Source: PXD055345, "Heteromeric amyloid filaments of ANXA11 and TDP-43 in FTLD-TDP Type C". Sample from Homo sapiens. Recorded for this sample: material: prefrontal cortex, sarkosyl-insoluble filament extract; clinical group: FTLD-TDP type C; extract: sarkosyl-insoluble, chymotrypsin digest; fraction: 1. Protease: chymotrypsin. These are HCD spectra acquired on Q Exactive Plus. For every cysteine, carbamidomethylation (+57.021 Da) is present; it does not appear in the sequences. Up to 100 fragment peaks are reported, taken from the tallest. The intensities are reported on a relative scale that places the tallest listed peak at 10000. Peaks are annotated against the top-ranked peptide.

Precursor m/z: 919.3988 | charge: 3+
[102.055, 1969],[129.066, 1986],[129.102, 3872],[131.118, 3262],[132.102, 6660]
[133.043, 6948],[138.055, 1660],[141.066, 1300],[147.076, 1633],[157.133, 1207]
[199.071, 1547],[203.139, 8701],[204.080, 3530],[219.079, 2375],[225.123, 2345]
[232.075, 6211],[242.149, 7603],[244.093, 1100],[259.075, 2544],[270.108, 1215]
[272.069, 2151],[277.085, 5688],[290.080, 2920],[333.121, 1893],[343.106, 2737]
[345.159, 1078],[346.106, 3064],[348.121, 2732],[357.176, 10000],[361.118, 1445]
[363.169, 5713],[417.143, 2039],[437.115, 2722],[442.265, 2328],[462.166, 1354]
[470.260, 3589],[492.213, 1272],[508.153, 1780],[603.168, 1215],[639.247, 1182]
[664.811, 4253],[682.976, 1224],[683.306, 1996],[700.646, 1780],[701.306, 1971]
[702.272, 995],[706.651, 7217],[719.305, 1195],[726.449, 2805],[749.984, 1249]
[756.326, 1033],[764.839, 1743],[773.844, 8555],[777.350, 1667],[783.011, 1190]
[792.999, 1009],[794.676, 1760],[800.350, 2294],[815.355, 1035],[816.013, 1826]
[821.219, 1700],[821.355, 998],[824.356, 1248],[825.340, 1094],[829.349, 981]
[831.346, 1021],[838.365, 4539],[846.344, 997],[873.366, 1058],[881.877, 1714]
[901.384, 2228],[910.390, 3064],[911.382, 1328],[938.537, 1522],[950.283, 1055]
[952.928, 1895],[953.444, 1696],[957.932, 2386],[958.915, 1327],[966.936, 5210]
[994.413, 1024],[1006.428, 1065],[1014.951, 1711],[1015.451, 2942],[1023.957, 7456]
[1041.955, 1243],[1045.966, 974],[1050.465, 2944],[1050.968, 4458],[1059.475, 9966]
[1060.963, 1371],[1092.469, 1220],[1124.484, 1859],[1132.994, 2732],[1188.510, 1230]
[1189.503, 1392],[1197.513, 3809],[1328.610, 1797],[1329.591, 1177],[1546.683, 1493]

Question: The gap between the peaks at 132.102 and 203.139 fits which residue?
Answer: The match is alanine (A): gap 71.037, residue mass 71.037.

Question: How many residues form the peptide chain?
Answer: 23 residues.

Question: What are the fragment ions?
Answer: 132.10 (y1), 203.14 (y2), 363.17 (y3), 492.21 (y4), 639.25 (y5), 242.15 (b2), 357.18 (b3), 470.26 (b4), 726.45 (b6), 938.54 (b8), 1328.61 (b11), 664.81 (b11 2+), 1546.68 (b12), 773.84 (b12 2+), 838.37 (b13 2+), 881.88 (b14 2+), 910.39 (b15 2+), 966.94 (b16 2+), 1023.96 (b17 2+), 1059.48 (b18 2+), 1132.99 (b19 2+), 1197.51 (b20 2+), 345.16 (y3-H2O), 225.12 (b2-NH3), 764.84 (b12-H2O 2+), 873.37 (b14-NH3 2+), 901.38 (b15-H2O 2+), 957.93 (b16-H2O 2+), 1014.95 (b17-H2O 2+), 1015.45 (b17-NH3 2+), 1050.47 (b18-H2O 2+), 1050.97 (b18-NH3 2+), 1124.48 (b19-NH3 2+), 1188.51 (b20-H2O 2+), 442.27 (a4), 204.08 (int(CA-CO)), 219.08 (int(AM[+15.9949])), 232.08 (int(CA)), 244.09 (int(QD)), 259.08 (int(M[+15.9949]E-H2O)), 272.07 (int(EC-H2O)), 277.09 (int(M[+15.9949]E)), 290.08 (int(EC)), 333.12 (int(NAM[+15.9949])), 343.11 (int(ECA-H2O)), 348.12 (int(W[+31.9898]E)), 361.12 (int(ECA)), 437.12 (int(M[+15.9949]EC)), 462.17 (int(NAM[+15.9949]E)), 508.15 (int(AM[+15.9949]EC)), 603.17 (int(PDCDD)), 102.06 (Imm-E), 133.04 (Imm-C(cam))

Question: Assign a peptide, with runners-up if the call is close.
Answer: LQDIKKPDCDDW[+31.9898]ESGLNAM[+15.9949]ECAL (confidence 90%)

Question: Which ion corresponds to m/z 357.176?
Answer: That's b3 at m/z 357.176, in other words the first 3 residues (LQD), charge 1+.

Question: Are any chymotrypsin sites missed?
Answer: Yes, 2; the enzyme did not cut after L1 and L16.

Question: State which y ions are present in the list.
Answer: y1, y2, y3, y4 and y5.